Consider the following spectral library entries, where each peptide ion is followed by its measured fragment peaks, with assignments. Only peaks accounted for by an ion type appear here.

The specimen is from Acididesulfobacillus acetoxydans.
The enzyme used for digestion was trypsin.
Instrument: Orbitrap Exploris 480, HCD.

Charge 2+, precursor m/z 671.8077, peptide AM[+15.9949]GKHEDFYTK
120.081 4 immonium F
129.103 41 y1-H2O
130.087 10 y1-NH3
136.077 11 immonium Y
147.114 33 y1
155.082 6 b2-CH4SO
219.081 10 b2
230.151 5 y2-H2O
248.162 33 y2
404.201 4 b4
411.226 7 y3
470.216 5 y7 2+
558.297 17 y4
562.778 10 y9 2+
604.292 10 y10-CH4SO 2+
636.291 7 y10 2+
639.813 100 precursor-CH4SO 2+
721.334 7 b7-CH4SO
785.333 10 b7
802.368 9 y6
868.405 4 b8-CH4SO
921.407 5 y7-H2O
932.390 7 b8
939.420 45 y7
1031.469 11 b9-CH4SO
1067.475 6 a9
1095.471 7 b9
1124.545 19 y9
Conf.: highly likely

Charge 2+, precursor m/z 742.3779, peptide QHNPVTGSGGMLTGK
104.054 19 immonium M
129.103 18 y1-H2O
202.084 14 int. GSG
204.134 21 y2
248.115 32 b2-H2O
249.098 52 b2-NH3
252.111 8 int. HN
266.126 49 b2
305.185 25 y3
362.160 20 b3-H2O
363.143 55 b3-NH3
380.170 43 b3
418.272 7 y4
460.195 8 b4-NH3
559.269 15 b5-NH3
663.357 14 y7
733.368 51 precursor-H2O 2+
733.866 81 precursor-NH3 2+
750.395 7 y8
807.404 21 y9
908.453 37 y10
1007.528 7 y11
1049.462 10 b11-NH3
1104.577 100 y12
1218.623 41 y13
Conf.: almost certain

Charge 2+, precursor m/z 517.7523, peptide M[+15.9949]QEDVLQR
101.071 11 immonium Q
175.120 24 y1
212.104 13 b2-CH4SO
242.153 2 int. LQ
248.109 2 a2
258.093 2 b2-H2O
259.075 10 b2-NH3
276.103 23 b2
286.152 7 y2-NH3
303.179 22 y2
341.148 5 b3-CH4SO
399.238 4 y3-NH3
405.146 8 b3
416.264 50 y3
435.231 4 y7-H2O 2+
485.754 42 precursor-CH4SO 2+
508.753 3 precursor-H2O 2+
509.241 14 precursor-NH3 2+
515.333 31 y4
520.172 5 b4
630.360 69 y5
741.395 9 y6-H2O
742.382 5 y6-NH3
759.403 100 y6
869.445 3 y7-H2O
870.438 35 y7-NH3
887.464 23 y7
Conf.: almost certain

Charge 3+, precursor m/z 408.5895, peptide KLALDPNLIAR
101.108 5 a1
157.135 6 int. LA-CO
158.094 5 y1-NH3
175.119 30 y1
184.109 3 int. PN-CO
185.130 6 int. LA
212.104 25 int. PN
229.131 12 y2-NH3
242.186 4 b2
246.157 100 y2
300.159 3 int. ALD
313.226 11 b3
333.703 12 y6-NH3 2+
342.217 17 y6 2+
359.242 87 y3
398.314 6 a4
413.243 6 int. LALD
426.309 24 b4
472.326 55 y4
513.345 7 a5
523.327 15 b5-H2O
541.338 91 b5
569.343 18 y5-NH3
586.370 28 y5
638.396 8 b6
666.396 14 y6-NH3
683.423 6 y6
735.407 7 b7-NH3
752.434 36 b7
865.520 4 b8
Conf.: almost certain

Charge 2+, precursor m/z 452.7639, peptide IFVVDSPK
120.081 49 immonium F
129.103 8 y1-H2O
130.087 3 y1-NH3
147.114 7 y1
219.151 5 int. FV-CO
226.157 4 y2-H2O
233.166 58 a2
244.167 25 y2
247.145 3 int. FV
261.161 23 b2
331.200 18 y3
360.232 2 b3
401.204 2 int. VVDS
428.213 3 y4-H2O
446.225 11 y4
527.289 2 y5-H2O
545.296 33 y5
626.357 4 y6-H2O
644.364 100 y6
773.423 2 y7-H2O
791.433 56 y7
Conf.: almost certain

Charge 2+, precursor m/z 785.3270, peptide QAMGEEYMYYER
101.072 13 a1
104.053 26 immonium M
136.076 7 immonium Y
172.109 37 a2
175.120 33 y1
182.093 26 b2-H2O
187.073 20 int. GE
189.070 8 int. MG
200.104 34 b2
260.108 6 int. AMG
298.107 6 int. GEE-H2O
304.164 7 y2
313.137 7 b3-H2O
314.117 29 b3-NH3
316.116 10 int. GEE
331.147 22 b3
370.156 6 b4-H2O
371.141 18 b4-NH3
447.157 8 int. MGEE
467.227 30 y3
499.197 8 b5-H2O
500.183 10 b5-NH3
629.227 14 b6-NH3
630.294 38 y4
761.333 44 y5
776.313 100 precursor-H2O 2+
924.391 72 y6
1053.445 65 y7
1182.493 24 y8
1221.499 8 y9-H2O
1239.514 95 y9
1370.552 81 y10
1441.586 13 y11
Conf.: almost certain